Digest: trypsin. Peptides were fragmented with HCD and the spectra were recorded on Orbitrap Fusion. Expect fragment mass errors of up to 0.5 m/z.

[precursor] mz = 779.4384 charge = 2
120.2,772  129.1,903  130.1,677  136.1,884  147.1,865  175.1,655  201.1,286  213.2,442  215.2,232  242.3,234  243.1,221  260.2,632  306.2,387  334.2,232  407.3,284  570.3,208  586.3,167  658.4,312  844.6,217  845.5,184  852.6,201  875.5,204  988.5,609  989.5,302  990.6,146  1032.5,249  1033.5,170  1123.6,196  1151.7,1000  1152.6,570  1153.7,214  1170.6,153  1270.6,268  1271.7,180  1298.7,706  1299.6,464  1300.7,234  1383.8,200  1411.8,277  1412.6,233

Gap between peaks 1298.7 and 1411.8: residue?
The separation is 113.1, consistent with leucine or isoleucine (L/I) at residue mass 113.1.

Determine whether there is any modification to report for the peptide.
No, there is none to report.

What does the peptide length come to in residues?
12 amino acid residues.

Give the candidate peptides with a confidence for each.
* LEALREYLYFLK: almost certain

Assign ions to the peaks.
- F immonium, 120.2
- y1-H2O, 129.1
- Y immonium, 136.1
- y1, 147.1
- a2, 215.2
- y2-H2O, 242.3
- y2, 260.2
- y3, 407.3
- y4, 570.3
- y10²⁺, 658.4
- b7, 875.5
- b8, 988.5
- b8 M+1, 989.5
- a9, 1123.6
- b9, 1151.7
- b9 M+1, 1152.6
- b10, 1298.7
- b10 M+1, 1299.6
- b11, 1411.8
- b11 M+1, 1412.6

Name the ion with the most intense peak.
m/z 1151.7 is identified as b9, representing the first 9 residues (LEALREYLY), charge 1+.

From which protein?
Keratin, type II cytoskeletal 78 (KRT78, Q8N1N4), residues 236 to 247.